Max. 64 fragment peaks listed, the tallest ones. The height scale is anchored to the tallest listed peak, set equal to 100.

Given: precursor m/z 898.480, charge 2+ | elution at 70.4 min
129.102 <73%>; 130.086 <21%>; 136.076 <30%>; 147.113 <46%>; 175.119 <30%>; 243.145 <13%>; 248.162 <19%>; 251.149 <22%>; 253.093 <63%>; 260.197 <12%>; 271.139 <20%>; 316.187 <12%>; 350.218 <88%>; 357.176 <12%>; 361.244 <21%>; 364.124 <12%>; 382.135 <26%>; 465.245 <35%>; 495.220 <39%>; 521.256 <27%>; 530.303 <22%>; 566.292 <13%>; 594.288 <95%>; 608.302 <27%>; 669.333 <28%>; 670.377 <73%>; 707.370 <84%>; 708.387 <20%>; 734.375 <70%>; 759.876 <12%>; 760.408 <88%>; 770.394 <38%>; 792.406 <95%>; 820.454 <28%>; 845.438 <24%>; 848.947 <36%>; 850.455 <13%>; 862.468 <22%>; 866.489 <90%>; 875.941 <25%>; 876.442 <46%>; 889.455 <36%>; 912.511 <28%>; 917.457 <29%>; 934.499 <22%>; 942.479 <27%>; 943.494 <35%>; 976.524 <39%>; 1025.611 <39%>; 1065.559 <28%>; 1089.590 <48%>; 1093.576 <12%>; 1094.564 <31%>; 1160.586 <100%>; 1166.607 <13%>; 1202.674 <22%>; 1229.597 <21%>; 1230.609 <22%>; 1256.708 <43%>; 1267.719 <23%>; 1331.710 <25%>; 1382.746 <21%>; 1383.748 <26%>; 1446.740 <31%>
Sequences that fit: {"VLHDEILNKPM[Oxidation]ETLK": "99%"}
Modifications: oxidation on M11
Chemical formula: C79H134N20O25S
Calculated monoisotopic mass: 1794.9550 Da
Matched intensity: 62%
Protein match: UDP-N-acetylglucosamine transporter (SLC35A3, Q9Y2D2)
Residues whose order the peaks leave open: P10-E12
Identified fragments:
- y1, 147.113
- y2, 260.197
- y3, 361.244
- y6, 734.375
- y7, 862.468
- y8, 976.524
- y9, 1089.590
- y10, 1202.674
- y11, 1331.710
- y12, 1446.740
- y13^2+, 792.406
- y14^2+, 848.947
- b3, 350.218
- b4, 465.245
- b5, 594.288
- b6, 707.370
- b7, 820.454
- b8, 934.499
- y1-H2O, 129.102
- y1-NH3, 130.086
- y6-CH4SO, 670.377
- y7-NH3, 845.438
- y8-CH4SO, 912.511
- y11-CH4SO, 1267.719
- y12-CH4SO, 1382.746
- y13-CH4SO^2+, 760.408
- b8-NH3, 917.457
- b13-H2O^2+, 759.876
- a5, 566.292
- p-CH4SO^2+, 866.489
- internal HDE-H2O, 364.124
- internal HDE, 382.135
- internal LHDE, 495.220
- y12-CH4SO 13C, 1383.748

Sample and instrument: The sample was taken from Homo sapiens. Sample conditions: run type: fraction series; strain: HEK293; material: cells; dose: 250 µg peptide; fraction: 04. Protease for the digest: trypsin. Fragmented by HCD.